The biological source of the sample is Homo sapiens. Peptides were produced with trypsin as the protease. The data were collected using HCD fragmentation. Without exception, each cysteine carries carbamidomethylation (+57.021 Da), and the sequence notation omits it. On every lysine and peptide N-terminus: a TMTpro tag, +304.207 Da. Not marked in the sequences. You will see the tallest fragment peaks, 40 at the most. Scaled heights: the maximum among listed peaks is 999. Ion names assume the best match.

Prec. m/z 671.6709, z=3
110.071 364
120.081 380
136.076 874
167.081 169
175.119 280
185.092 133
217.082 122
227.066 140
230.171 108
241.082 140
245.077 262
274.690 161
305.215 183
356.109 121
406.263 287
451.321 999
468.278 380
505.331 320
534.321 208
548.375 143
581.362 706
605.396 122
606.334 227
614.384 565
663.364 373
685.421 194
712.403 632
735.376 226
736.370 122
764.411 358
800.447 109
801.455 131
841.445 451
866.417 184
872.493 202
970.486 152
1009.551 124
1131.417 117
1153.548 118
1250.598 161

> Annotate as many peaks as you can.
120.081 = imm. F, 175.119 = y1, 305.215 = intact tag, 406.263 = b1, 534.321 = b2, 606.334 = y5, 663.364 = b3, 735.376 = y6, 764.411 = b4, 866.417 = y7

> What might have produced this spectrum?
TQETPSAQMEGFLNR, 0.99

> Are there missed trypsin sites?
Missed sites: 0.

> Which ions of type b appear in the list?
b1, b2, b3 and b4.

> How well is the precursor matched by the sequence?
A theoretical m/z of 671.6725 puts the error at -2.4 ppm.